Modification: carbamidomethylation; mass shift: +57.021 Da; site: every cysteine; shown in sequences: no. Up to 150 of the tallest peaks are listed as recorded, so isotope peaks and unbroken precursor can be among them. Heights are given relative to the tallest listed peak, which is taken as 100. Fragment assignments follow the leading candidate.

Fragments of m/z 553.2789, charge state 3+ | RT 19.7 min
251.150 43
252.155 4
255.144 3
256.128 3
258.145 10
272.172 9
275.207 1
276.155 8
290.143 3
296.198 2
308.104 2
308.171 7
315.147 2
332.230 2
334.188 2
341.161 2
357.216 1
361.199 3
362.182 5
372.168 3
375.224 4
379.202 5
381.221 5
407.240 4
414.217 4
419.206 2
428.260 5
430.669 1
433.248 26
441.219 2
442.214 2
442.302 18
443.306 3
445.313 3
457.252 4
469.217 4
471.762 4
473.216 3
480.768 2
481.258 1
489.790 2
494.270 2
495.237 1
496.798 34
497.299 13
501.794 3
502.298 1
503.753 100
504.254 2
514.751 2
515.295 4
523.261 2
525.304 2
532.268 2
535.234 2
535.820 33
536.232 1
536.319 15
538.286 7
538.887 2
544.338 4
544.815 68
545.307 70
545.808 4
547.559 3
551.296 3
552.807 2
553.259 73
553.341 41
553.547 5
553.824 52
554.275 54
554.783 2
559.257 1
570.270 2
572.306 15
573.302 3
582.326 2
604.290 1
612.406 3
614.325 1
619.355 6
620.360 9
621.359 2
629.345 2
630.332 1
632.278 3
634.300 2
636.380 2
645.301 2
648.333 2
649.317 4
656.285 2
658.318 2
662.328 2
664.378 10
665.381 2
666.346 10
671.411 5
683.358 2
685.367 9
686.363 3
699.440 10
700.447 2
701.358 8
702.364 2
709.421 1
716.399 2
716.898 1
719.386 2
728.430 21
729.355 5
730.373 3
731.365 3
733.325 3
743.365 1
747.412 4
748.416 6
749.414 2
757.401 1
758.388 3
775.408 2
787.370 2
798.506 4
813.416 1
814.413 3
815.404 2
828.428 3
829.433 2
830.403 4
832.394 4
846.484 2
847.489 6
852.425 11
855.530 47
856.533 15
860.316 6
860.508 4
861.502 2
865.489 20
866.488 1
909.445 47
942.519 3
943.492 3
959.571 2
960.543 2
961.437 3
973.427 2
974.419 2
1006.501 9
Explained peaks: y2 = 272.17, y4 = 428.26, y5 = 515.30, y6 = 572.31, y7 = 701.36, y8 = 830.40, b5 = 614.33, b6 = 729.36, b7 = 828.43, y2-NH3 = 255.14, y7-H2O = 683.36, y7 M+1 = 702.36, b7 M+1 = 829.43
Putative peptide: AVKWEDVEEGSGVPR (90%)
Modifications: none | Elemental formula: C72H112N20O25 | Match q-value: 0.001 | Protein: Oxidoreductase alpha (Molybdopterin) subunit (MXAN_4341, Q1D4A9) | Residues: 358-372 | Organism: Myxococcus xanthus
Likely also present: LHGVSGIPVVK (2+), giving b2 = 251.15, b3 = 308.17, b4 = 407.24, y4 = 442.30, b5 = 494.27, b6 = 551.30, y6 = 612.41, b7 = 664.38, y7 = 699.44, y8 = 798.51, y9 = 855.53, b10 = 959.57

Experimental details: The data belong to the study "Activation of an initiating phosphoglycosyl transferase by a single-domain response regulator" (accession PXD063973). This one is from Myxococcus xanthus DK 1622. The sample: strain: DK1622 background; material: cells. Enzyme used for proteolysis: trypsin. Recorded with HCD fragmentation (instrument: Orbitrap Exploris 480).